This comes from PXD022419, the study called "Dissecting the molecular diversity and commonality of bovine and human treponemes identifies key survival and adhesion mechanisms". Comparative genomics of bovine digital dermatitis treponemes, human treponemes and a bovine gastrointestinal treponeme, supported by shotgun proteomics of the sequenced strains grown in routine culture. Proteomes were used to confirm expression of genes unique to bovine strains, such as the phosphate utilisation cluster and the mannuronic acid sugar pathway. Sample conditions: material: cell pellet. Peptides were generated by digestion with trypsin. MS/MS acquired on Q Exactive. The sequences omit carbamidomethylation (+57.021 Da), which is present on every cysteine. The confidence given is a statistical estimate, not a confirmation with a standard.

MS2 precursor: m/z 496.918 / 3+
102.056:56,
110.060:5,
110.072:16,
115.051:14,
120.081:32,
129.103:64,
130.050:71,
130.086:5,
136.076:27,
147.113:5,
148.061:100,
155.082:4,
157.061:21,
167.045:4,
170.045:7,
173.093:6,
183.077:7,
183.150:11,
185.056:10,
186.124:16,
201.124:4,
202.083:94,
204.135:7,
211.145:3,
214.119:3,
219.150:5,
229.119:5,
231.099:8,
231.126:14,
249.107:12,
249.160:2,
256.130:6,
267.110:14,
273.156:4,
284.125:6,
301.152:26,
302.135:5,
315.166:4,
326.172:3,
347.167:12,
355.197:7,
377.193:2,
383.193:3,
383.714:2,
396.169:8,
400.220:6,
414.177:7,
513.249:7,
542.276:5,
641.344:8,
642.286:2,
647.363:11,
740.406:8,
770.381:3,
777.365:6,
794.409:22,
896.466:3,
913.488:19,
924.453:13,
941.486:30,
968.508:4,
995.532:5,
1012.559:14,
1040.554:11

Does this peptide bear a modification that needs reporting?
None.

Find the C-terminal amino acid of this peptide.
Glutamate, i.e. E.

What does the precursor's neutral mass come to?
By the relation M = (m/z − 1.00728) × 3, M is 1487.732 Da.

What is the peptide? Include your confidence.
SNVVKHEFVEATE
Match probability: 99%

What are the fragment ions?
mz,ion
148.061,y1
249.107,y2
202.083,b2
301.152,b3
400.220,b4
794.409,b7
941.486,b8
1040.554,b9
130.050,y1-H2O
231.099,y2-H2O
302.135,y3-H2O
185.056,b2-NH3
284.125,b3-NH3
383.193,b4-NH3
647.363,b6-H2O
924.453,b8-NH3
273.156,a3
913.488,a8
1012.559,a9
155.082,int(AT-H2O)
173.093,int(AT)
186.124,int(NV-CO)
201.124,int(VE-CO)
214.119,int(NV)
229.119,int(VE)
267.110,int(HE)
396.169,int(HEF-H2O)
414.177,int(HEF)
513.249,int(HEFV)
542.276,int(KHEF)
102.056,E immonium
110.072,H immonium
120.081,F immonium

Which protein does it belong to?
DUF2147 domain-containing protein (FUT82_13195, A0A0B7GRJ3, Treponema phagedenis), residues 168 to 180.

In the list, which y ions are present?
y1 and y2.

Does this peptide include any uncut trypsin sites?
1, located after K5.

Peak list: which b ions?
b2, b3, b4, b7, b8 and b9.